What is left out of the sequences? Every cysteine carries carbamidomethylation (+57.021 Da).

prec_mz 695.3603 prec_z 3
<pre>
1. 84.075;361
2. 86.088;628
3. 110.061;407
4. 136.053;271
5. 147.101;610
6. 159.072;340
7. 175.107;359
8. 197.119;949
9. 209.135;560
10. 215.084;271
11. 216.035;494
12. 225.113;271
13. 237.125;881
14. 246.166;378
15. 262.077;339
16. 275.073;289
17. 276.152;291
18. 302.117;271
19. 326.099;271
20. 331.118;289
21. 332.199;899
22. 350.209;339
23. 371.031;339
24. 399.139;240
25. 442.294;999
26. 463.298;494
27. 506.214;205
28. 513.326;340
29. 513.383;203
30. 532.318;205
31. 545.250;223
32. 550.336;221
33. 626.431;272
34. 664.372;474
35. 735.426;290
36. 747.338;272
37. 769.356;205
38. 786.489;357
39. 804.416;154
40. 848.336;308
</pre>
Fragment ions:
442.294 → y4
626.431 → y6 +LA
463.298 → b4
550.336 → b5 +S
664.372 → b6 +N
735.426 → b7 +A
532.318 → b5-H2O
Plausible peptides:
1. HVIISNASCTTNCLAPVVK	90%
Modified residues: only the fixed ones | Chemical formula: C88H150N26O28S2 | Intensity explained: 19% | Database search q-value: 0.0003

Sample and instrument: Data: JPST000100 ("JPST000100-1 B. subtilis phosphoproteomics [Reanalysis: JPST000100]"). This sample is of Bacillus subtilis origin. Conditions of this sample: extract: phosphopeptide enrichment. Digested with trypsin. The mass spectrometer was TripleTOF 5600.